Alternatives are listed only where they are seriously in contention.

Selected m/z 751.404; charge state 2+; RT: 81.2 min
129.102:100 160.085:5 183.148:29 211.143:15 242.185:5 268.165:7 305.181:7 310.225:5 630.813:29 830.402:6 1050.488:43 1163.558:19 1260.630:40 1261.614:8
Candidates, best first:
1. LKPLGYNTYFTGK: 90%
Elemental formula: C72H108N16O19 | Calculated mass: 1500.7977 Da | Matched intensity: 94% | Backbone bonds with an ion: 5 of 12 | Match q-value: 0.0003 | Source protein: Arylsulfatase (CHLRE_10g431800v5, A8IB85) | Protein's organism: Chlamydomonas reinhardtii
Peak labels:
- y1-H2O+, 129.102
- internal PL-CO, 183.148
- internal PL, 211.143
- b2+, 242.185
- internal PLG, 268.165
- y3+, 305.181
- y11++, 630.813
- y7+, 830.402
- y9+, 1050.488
- y10+, 1163.558
- y11+, 1260.630

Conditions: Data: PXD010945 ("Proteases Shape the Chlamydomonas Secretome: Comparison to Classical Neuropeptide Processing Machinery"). The sample material stems from Chlamydomonas reinhardtii. Conditions of this sample: material: soluble secretome of mating gametes; extract: SDS-PAGE gel slice, tryptic digest. Proteolysis: trypsin. MS used: Orbitrap Fusion.